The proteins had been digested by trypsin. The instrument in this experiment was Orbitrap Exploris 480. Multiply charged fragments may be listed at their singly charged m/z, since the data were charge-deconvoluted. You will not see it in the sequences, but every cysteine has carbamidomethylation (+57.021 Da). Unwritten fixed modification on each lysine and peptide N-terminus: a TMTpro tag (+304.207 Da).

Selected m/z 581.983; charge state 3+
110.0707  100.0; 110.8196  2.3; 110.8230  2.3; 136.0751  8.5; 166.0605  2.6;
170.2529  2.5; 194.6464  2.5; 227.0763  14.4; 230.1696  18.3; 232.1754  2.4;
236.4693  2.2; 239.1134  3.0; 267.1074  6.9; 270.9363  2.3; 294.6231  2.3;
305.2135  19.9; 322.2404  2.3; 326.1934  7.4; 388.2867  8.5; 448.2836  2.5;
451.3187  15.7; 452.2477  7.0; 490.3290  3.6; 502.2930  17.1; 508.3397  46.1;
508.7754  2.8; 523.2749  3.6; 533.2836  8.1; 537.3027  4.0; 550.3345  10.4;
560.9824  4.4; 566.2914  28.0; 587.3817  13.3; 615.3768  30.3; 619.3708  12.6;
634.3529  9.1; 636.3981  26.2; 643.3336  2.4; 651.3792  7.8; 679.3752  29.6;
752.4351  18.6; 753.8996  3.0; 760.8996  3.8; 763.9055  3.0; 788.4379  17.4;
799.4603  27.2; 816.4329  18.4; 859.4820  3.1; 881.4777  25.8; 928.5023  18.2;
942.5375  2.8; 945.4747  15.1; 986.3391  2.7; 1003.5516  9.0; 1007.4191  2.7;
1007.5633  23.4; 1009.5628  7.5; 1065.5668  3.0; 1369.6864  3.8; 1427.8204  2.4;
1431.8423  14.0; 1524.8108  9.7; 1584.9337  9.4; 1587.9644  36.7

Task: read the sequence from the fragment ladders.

Precursor m/z = 581.983, charge = 3+, neutral mass = 1742.927 Da.

Start at 19.018 (water plus a proton) and follow the y series from the C-terminus:
y1 451.3187: +432.3009 = K(+304.21)
y2 508.3397: +57.0210 = G
y3 636.3981: +128.0584 = Q
y4 799.4603: +163.0622 = Y
y5 928.5023: +129.0420 = E
y6 1065.5668: +137.0645 = H
Beyond the last y ion, up to the whole peptide (MH+): 678.37 = unidentified residues

Beginning at a proton (1.007), read the b ions from the N-terminus:
b1 452.2477: +451.2404 = M(+15.99) with the terminal +304.21
b2 566.2914: +114.0437 = N
b3 679.3752: +113.0838 = L/I
b4 816.4329: +137.0577 = H
b5 945.4747: +129.0418 = E

The matched peptide reads M[+15.9949]NIHEYQGK and has a calculated mass of 1742.927 Da. Telling L from I takes more than these masses.

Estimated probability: 0.99
Peak annotations: imm. H (110.0707), imm. Y (136.0751), internal-HE-CO (239.1134), internal-HE (267.1074), cleaved tag (305.2135), y1 (451.3187), b1 (452.2477), y2-H2O (490.3290), b2-CH4SO (502.2930), y2 (508.3397), y6++ (533.2836), b2 (566.2914), b3-CH4SO (615.3768), y3-NH3 (619.3708), y3 (636.3981), a3 (651.3792), b3 (679.3752), b4-CH4SO (752.4351), a4 (788.4379), y4 (799.4603), b4 (816.4329), b5-CH4SO (881.4777), y5 (928.5023), b5 (945.4747), y6 (1065.5668)